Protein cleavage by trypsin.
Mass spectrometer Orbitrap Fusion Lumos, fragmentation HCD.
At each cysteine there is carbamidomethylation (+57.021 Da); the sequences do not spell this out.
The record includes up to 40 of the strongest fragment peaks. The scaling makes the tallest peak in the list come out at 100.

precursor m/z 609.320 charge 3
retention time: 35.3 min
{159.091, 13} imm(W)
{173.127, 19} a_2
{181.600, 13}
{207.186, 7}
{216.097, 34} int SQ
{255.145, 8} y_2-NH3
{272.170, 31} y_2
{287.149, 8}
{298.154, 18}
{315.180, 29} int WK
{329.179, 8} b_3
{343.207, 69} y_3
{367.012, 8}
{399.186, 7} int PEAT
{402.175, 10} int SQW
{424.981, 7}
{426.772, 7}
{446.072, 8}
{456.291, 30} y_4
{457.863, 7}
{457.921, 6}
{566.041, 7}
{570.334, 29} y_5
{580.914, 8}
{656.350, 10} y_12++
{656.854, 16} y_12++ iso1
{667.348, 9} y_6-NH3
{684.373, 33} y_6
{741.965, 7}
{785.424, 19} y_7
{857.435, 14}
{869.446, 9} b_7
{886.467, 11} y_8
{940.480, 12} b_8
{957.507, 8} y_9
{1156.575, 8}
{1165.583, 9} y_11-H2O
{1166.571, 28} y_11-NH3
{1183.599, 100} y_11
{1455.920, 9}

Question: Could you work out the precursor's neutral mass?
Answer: Evaluating 3 × (m/z − 1.00728) gives 1824.938 Da.

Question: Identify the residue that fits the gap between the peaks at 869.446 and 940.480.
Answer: The distance between the peaks is 71.034, which fits the residue mass of alanine (A), 71.037.

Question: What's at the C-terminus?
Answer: The residue is arginine (R).

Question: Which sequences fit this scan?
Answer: ISQWKPEATTNNIAPR (0.99)

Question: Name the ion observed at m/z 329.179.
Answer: You are looking at b_3 at m/z 329.179, which corresponds to the first 3 residues (ISQ), charge 1+.